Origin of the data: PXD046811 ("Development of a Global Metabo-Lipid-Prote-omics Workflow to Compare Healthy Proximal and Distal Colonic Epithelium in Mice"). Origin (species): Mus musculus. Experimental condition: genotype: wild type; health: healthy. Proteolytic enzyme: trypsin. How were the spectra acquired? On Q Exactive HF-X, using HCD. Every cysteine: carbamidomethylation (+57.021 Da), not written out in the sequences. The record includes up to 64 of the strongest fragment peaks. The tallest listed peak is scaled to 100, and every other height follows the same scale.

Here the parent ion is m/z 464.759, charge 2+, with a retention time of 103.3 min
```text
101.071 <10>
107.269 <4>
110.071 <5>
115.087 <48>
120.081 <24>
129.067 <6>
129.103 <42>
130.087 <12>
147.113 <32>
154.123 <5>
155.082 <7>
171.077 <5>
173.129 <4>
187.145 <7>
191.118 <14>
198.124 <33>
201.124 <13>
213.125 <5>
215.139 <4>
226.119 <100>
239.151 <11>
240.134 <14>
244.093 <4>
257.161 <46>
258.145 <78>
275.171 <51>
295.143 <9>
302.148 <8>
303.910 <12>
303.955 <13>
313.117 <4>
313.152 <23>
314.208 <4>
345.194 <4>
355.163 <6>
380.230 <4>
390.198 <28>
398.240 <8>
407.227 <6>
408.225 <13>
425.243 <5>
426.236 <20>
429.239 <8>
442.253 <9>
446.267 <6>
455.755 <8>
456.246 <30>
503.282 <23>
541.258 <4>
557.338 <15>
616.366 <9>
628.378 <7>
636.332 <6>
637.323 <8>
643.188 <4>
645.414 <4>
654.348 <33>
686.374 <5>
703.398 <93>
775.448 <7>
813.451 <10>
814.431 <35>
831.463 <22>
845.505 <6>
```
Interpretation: PQSLLDQK (confident)
Mods: none
Share of listed intensity explained: 74%
Bonds covered: 7 of 7
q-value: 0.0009
Precursor neutral mass: 927.503 Da
Cleavage: one end was not made by the enzyme
What each peak is:
```text
101.071 <10> Q immonium
107.269 <4> unassigned
110.071 <5> unassigned
115.087 <48> unassigned
120.081 <24> unassigned
129.067 <6> unassigned
129.103 <42> y1-H2O
130.087 <12> y1-NH3
147.113 <32> y1
154.123 <5> unassigned
155.082 <7> unassigned
171.077 <5> unassigned
173.129 <4> int. SL-CO
187.145 <7> unassigned
191.118 <14> unassigned
198.124 <33> a2
201.124 <13> int. SL
213.125 <5> unassigned
215.139 <4> unassigned
226.119 <100> b2
239.151 <11> unassigned
240.134 <14> unassigned
244.093 <4> int. DQ
257.161 <46> y2-H2O
258.145 <78> y2-NH3
275.171 <51> y2
295.143 <9> b3-H2O
302.148 <8> unassigned
303.910 <12> unassigned
303.955 <13> unassigned
313.117 <4> unassigned
313.152 <23> b3
314.208 <4> int. SLL
345.194 <4> unassigned
355.163 <6> unassigned
380.230 <4> unassigned
390.198 <28> y3
398.240 <8> a4
407.227 <6> y7-H2O^2
408.225 <13> b4-H2O
425.243 <5> unassigned
426.236 <20> b4
429.239 <8> unassigned
442.253 <9> unassigned
446.267 <6> unassigned
455.755 <8> precursor-H2O^2
456.246 <30> precursor-NH3^2
503.282 <23> y4
541.258 <4> unassigned
557.338 <15> unassigned
616.366 <9> y5
628.378 <7> unassigned
636.332 <6> b6-H2O
637.323 <8> b6-NH3
643.188 <4> unassigned
645.414 <4> unassigned
654.348 <33> b6
686.374 <5> y6-NH3
703.398 <93> y6
775.448 <7> unassigned
813.451 <10> y7-H2O
814.431 <35> y7-NH3
831.463 <22> y7
845.505 <6> unassigned
```